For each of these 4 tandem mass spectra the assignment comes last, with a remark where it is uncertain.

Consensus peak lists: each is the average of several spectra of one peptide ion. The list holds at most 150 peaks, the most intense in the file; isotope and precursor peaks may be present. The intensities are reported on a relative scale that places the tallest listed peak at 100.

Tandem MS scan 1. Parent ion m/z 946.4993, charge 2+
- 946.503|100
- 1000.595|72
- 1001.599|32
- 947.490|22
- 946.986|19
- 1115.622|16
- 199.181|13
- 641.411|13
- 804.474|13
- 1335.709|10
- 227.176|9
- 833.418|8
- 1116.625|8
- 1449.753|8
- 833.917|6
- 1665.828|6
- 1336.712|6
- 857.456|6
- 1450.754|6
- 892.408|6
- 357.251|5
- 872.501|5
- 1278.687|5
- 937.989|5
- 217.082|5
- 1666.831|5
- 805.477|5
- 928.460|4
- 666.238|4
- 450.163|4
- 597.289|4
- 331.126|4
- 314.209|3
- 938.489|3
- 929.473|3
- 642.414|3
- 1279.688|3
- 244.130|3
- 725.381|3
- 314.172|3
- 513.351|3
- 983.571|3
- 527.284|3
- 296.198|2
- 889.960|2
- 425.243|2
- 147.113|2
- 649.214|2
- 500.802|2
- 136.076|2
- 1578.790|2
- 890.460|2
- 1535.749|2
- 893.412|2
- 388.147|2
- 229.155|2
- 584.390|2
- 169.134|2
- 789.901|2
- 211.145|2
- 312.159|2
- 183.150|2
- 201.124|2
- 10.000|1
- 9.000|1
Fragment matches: p^2 (946.503); y9 (1000.595); y9 isotope (1001.599); y10 (1115.622); a2 (199.181); y6 (641.411); y7 (804.474); y12 (1335.709); b2 (227.176); y15^2 (833.418); y10 isotope (1116.625); y13 (1449.753); y15^2 isotope (833.917); y15 (1665.828); y12 isotope (1336.712); y13 isotope (1450.754); b8 (892.408); y3 (357.251); y11 (1278.687); p-NH3^2 (937.989); internal SE (217.082); y15 isotope (1666.831); y7 isotope (805.477); internal NGYD (450.163); b6-NH3 (597.289); internal SEN (331.126); b3 (314.209); p-NH3^2 isotope (938.489); y6 isotope (642.414); y11 isotope (1279.688); y13^2 (725.381); y4 (513.351); y9-NH3 (983.571); b3-H2O (296.198); y16^2 (889.960); b4-H2O (425.243); y1 (147.113); y9^2 (500.802); imm Y (136.076); y14 (1578.790); y16^2 isotope (890.460); b14 (1535.749); b8 isotope (893.412); internal SENG (388.147); y5 (584.390); y14^2 (789.901); internal PL (211.145); internal DPV (312.159); internal PL-CO (183.150); internal LS (201.124)
Sequences that fit:
- LLSENGYDPVYGARPLK: 0.99
Elemental formula: C86H134N22O26
Intensity explained: 84%

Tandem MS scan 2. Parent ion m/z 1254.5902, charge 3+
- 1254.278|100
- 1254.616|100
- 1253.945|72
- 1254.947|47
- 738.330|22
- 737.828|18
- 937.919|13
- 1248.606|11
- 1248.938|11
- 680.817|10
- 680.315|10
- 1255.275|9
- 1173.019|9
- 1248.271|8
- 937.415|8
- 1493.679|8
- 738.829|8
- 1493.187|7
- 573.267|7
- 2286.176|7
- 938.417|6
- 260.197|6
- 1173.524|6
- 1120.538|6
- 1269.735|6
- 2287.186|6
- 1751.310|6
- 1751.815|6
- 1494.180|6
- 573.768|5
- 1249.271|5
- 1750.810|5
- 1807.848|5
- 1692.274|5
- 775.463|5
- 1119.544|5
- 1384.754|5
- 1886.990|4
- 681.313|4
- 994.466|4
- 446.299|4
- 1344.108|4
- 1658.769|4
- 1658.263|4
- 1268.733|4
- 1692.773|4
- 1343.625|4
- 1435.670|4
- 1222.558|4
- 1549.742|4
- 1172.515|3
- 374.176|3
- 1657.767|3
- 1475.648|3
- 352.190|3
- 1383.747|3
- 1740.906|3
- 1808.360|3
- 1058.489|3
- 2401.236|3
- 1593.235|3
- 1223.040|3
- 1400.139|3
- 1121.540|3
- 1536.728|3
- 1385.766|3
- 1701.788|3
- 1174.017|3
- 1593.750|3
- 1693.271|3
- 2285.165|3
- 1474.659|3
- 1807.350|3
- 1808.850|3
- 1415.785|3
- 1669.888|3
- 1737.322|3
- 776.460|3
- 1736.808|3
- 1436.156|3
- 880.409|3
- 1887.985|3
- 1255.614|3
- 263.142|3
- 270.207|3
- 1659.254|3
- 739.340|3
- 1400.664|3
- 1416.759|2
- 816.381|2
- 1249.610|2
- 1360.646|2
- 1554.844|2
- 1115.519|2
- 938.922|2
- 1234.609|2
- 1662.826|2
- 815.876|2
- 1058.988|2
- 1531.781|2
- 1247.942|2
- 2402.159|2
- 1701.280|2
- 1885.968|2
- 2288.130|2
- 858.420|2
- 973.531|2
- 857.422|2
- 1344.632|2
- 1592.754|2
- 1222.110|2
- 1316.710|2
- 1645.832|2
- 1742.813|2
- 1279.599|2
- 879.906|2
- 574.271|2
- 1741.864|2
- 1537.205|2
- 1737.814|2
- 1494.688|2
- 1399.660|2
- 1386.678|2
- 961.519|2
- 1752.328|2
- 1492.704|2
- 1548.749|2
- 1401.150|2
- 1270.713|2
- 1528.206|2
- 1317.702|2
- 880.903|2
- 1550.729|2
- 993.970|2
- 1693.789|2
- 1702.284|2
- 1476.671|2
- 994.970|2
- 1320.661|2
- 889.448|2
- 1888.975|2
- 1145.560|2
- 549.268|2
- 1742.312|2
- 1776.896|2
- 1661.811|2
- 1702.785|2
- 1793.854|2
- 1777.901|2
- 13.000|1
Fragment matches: p^3 (1254.616); p^3 isotope (1254.947); b12^2 (738.330); b16^2 (937.919); b11^2 (680.817); p^3 2nd isotope (1255.275); y27-NH3^2 isotope (1493.679); b12^2 isotope (738.829); y27-NH3^2 (1493.187); b16^2 isotope (938.417); y2 (260.197); y27-NH3^2 2nd isotope (1494.180); y32-NH3^2 isotope (1807.848); y7 (775.463); b11^2 isotope (681.313); b17^2 (994.466); y4 (446.299); b11-NH3 (1343.625); y28-H2O^2 (1549.742); b12 (1475.648); y32-NH3^2 2nd isotope (1808.360); b18^2 (1058.489); b21^2 (1223.040); y32-NH3^2 (1807.350); y32-NH3^2 3rd isotope (1808.850); y7 isotope (776.460); b15^2 (880.409); p^3 3rd isotope (1255.614); b12^2 2nd isotope (739.340); y13 (1416.759); b14^2 (816.381); b11 (1360.646); y20^2 (1115.519); b16^2 2nd isotope (938.922); b18^2 isotope (1058.988); y14 (1531.781); y22 (2402.159); b11-NH3 isotope (1344.632); y31^2 isotope (1742.813); y27-NH3^2 3rd isotope (1494.688); y9 (961.519); y27-H2O^2 (1492.704); b15^2 isotope (880.903); b12 isotope (1476.671); b17^2 isotope (994.970); b4 (549.268); y31^2 (1742.312)
Sequences that fit:
- MFNRPNRN(+0.98)DVDDGVQDIQN(+0.98)DVN(+0.98)QLADSLESVLK: 0.50
- MFNRPN(+0.98)RNDVDDGVQDIQN(+0.98)DVN(+0.98)QLADSLESVLK: 0.35
- none of these: 0.15
Same sequence; the site is what is uncertain.

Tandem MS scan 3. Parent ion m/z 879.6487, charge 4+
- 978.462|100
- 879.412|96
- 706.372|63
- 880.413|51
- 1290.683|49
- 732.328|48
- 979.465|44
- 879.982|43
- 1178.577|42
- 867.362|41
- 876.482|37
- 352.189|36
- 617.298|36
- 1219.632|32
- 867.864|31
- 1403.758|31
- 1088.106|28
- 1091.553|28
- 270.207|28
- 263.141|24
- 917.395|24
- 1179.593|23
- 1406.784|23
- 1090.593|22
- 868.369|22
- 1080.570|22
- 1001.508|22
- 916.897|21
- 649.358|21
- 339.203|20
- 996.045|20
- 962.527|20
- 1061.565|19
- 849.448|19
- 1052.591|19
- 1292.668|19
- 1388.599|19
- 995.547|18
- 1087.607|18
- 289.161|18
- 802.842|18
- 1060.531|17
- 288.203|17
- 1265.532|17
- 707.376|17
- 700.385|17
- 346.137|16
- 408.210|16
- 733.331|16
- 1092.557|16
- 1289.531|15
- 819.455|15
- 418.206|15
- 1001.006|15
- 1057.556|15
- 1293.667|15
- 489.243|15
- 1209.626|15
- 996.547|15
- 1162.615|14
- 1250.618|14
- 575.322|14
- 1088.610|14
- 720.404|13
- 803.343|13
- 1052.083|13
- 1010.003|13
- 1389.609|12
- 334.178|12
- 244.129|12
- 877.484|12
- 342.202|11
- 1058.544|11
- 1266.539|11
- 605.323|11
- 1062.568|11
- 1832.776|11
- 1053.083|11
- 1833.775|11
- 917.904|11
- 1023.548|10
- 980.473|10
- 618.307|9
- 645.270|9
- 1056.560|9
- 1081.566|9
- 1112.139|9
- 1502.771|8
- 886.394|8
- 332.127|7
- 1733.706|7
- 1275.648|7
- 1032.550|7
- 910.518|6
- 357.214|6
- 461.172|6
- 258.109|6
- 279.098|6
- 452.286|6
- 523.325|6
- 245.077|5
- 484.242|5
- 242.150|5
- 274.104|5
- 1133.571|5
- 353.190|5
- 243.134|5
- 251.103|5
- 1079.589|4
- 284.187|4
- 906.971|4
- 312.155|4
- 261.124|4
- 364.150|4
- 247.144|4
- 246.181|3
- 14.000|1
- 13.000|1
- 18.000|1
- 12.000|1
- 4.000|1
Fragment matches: y8 (978.462); y6 (732.328); y8 isotope (979.465); y10 (1178.577); b16^2 (867.362); y5 (617.298); b16^2 isotope (867.864); y9 (1091.553); b17^2 isotope (917.395); y10 isotope (1179.593); b16^2 2nd isotope (868.369); b17^2 (916.897); b13 (1388.599); y2 (289.161); b15^2 (802.842); internal FES-H2O (346.137); y6 isotope (733.331); y9 isotope (1092.557); b12 (1289.531); y3 (418.206); y4 (489.243); b15^2 isotope (803.343); b13 isotope (1389.609); b17 (1832.776); b17 isotope (1833.775); b17^2 2nd isotope (917.904); y8 2nd isotope (980.473); y5 isotope (618.307); b12^2 (645.270); b3 (332.127); b16 (1733.706); b4 (461.172); internal FES (364.150)
Sequences that fit:
- MAEEFGLHGGMEVTDEVFESAASIVFDQAENR: 0.90
Elemental formula: C151H227N39O54S2
Intensity explained: 35%

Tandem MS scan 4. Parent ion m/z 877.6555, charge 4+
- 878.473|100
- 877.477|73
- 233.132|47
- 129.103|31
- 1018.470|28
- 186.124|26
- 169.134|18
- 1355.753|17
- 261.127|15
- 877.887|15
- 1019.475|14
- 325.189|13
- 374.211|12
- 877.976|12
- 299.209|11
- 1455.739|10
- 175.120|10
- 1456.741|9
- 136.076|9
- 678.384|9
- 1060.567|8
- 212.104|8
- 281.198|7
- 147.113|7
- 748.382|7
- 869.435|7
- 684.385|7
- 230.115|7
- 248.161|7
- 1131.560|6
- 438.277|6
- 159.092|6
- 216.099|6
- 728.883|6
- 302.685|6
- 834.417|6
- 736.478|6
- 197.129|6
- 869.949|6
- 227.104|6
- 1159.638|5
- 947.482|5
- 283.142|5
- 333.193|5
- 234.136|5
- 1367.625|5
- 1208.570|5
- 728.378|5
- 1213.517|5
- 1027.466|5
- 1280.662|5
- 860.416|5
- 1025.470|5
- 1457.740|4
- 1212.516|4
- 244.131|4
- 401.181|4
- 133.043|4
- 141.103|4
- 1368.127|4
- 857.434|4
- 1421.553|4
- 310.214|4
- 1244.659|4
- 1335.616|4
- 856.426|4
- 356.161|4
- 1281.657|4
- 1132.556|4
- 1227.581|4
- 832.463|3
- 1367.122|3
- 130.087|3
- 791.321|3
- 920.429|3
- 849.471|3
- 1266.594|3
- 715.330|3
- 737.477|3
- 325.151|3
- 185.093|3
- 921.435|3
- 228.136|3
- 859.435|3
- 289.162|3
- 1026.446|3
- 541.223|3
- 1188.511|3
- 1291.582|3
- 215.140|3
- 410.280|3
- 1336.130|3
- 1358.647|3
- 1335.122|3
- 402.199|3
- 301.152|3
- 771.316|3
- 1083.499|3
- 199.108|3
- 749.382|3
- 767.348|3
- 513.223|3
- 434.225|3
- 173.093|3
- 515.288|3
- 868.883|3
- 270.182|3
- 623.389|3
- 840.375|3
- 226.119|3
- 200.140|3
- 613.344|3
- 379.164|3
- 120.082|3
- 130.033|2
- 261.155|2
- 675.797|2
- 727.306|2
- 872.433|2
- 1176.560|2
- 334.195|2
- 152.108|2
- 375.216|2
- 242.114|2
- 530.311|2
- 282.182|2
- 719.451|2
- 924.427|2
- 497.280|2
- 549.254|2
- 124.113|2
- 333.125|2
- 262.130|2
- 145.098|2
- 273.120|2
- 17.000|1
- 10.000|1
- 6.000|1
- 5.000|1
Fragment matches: a2 (233.132); b2 (261.127); b3 (374.211); y1 (175.120); imm Y (136.076); y6 (748.382); y6-CH4SO (684.385); b2-CH4SO (197.129); a2 isotope (234.136); y24^2 isotope (1367.625); y24^2 2nd isotope (1368.127); y8-CH4SO isotope (857.434); b3-CH4SO (310.214); y24-CH4SO^2 isotope (1335.616); y8-CH4SO (856.426); y11-CH4SO (1227.581); y24^2 (1367.122); y8 (920.429); y8 isotope (921.435); y2 (289.162); y21-H2O^2 (1188.511); y11 (1291.582); y24-CH4SO^2 2nd isotope (1336.130); y24-CH4SO^2 (1335.122); y6 isotope (749.382); y5-CH4SO (613.344); y10 (1176.560); b3 isotope (375.216); y4 (530.311); b2 isotope (262.130)
Sequences that fit:
- M(+15.99)ILTDGKPEIDDDTGLVSYHDQQGN(+0.98)AM(+15.99)QINR: 0.90
Elemental formula: C145H231N41O56S2
Intensity explained: 20%

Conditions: Sample from Escherichia coli. The experiment used HCD for fragmentation.